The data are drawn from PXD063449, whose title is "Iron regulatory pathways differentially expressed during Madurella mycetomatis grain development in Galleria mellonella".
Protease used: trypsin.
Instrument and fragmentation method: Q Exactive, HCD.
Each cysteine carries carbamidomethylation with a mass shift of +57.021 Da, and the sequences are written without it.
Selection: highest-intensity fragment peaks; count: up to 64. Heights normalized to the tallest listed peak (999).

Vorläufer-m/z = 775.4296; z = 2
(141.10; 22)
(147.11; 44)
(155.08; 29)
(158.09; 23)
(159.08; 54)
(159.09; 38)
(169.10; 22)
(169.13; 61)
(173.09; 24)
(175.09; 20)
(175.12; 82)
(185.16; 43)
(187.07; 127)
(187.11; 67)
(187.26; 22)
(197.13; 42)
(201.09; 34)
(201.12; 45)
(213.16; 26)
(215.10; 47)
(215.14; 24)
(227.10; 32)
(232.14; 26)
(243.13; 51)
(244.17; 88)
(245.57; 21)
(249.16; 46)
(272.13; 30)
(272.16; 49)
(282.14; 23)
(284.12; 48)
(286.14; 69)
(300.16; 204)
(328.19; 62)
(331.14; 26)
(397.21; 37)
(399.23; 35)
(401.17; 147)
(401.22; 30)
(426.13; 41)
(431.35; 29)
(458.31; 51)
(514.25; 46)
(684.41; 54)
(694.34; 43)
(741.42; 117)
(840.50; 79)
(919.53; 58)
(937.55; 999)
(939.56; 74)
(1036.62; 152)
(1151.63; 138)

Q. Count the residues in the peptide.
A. It contains 15 residues.

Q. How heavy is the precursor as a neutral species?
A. A neutral mass of 1548.845 Da follows from (m/z − 1.00728) × 2.

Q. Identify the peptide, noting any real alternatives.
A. GEIVDVPVGPELLGR (0.99)

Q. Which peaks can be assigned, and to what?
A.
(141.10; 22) [unassigned]
(147.11; 44) [unassigned]
(155.08; 29) [GP internal]
(158.09; 23) [y1-NH3]
(159.08; 54) [a2]
(159.09; 38) [unassigned]
(169.10; 22) [unassigned]
(169.13; 61) [VP-CO internal]
(173.09; 24) [unassigned]
(175.09; 20) [unassigned]
(175.12; 82) [y1]
(185.16; 43) [IV-CO internal]
(187.07; 127) [b2]
(187.11; 67) [VD-CO internal]
(187.26; 22) [unassigned]
(197.13; 42) [VP internal]
(201.09; 34) [unassigned]
(201.12; 45) [unassigned]
(213.16; 26) [IV internal]
(215.10; 47) [VD internal]
(215.14; 24) [EI-CO internal]
(227.10; 32) [PE internal]
(232.14; 26) [y2]
(243.13; 51) [EI internal]
(244.17; 88) [unassigned]
(245.57; 21) [unassigned]
(249.16; 46) [unassigned]
(272.13; 30) [unassigned]
(272.16; 49) [a3]
(282.14; 23) [b3-H2O]
(284.12; 48) [GPE internal]
(286.14; 69) [unassigned]
(300.16; 204) [b3]
(328.19; 62) [IVD internal]
(331.14; 26) [unassigned]
(397.21; 37) [unassigned]
(399.23; 35) [b4]
(401.17; 147) [unassigned]
(401.22; 30) [unassigned]
(426.13; 41) [unassigned]
(431.35; 29) [unassigned]
(458.31; 51) [y4]
(514.25; 46) [b5]
(684.41; 54) [y6]
(694.34; 43) [unassigned]
(741.42; 117) [y7]
(840.50; 79) [y8]
(919.53; 58) [y9-H2O]
(937.55; 999) [y9]
(939.56; 74) [unassigned]
(1036.62; 152) [y10]
(1151.63; 138) [y11]

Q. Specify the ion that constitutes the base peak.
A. The signal at m/z 937.55 corresponds to y9, namely the last 9 residues (PVGPELLGR), charge 1+.

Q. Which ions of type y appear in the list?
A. y1, y2, y4, y6, y7, y8, y9, y10 and y11.